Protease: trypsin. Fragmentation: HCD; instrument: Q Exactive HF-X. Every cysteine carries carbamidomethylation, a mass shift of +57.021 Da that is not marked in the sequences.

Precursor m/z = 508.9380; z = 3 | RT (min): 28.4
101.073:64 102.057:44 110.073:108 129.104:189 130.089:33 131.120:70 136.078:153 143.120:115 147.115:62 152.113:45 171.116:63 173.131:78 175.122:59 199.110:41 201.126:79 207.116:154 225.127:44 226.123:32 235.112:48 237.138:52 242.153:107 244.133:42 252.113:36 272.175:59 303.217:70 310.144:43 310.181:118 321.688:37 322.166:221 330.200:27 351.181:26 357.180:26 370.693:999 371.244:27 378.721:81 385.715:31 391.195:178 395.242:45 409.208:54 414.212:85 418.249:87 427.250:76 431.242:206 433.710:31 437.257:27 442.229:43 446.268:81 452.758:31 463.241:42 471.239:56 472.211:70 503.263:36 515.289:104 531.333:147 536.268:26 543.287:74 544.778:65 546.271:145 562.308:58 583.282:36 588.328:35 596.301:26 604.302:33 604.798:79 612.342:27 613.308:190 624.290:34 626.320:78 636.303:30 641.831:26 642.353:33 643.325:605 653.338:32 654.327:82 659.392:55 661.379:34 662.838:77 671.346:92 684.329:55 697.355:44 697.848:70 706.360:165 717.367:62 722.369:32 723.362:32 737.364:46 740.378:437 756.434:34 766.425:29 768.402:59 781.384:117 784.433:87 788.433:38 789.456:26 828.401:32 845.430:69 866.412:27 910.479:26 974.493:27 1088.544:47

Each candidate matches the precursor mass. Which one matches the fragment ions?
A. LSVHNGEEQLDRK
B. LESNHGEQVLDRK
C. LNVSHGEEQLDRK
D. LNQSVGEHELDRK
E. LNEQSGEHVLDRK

A. b and y ion matches: 19 for A, 7 for B, 13 for C, 6 for D and 7 for E.

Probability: 99%
Annotation:
y1 147.115
y2 303.217
y2++ 152.113
y3 418.249
y4 531.333
y5 659.392
y5++ 330.200
y6 788.433
y8 974.493
y9 1088.544
y9++ 544.778
y10++ 613.308
y10+++ 409.208
y11++ 662.838
y11+++ 442.229
y12++ 706.360
y12+++ 471.239
b2 201.126
b4 437.257
b7 737.364
b8 866.412
b8++ 433.710
y1-H2O 129.104
y1-NH3 130.089
y5-NH3++ 321.688
y6-H2O++ 385.715
y9-NH3++ 536.268
y10-H2O++ 604.302
y10-NH3++ 604.798
y11-NH3++ 654.327
y12-H2O++ 697.355
y12-NH3++ 697.848
a2 173.131
p-NH3+++ 503.263
internal VHN 351.181
internal QLD 357.180
imm. Q 101.073
imm. E 102.057
imm. H 110.073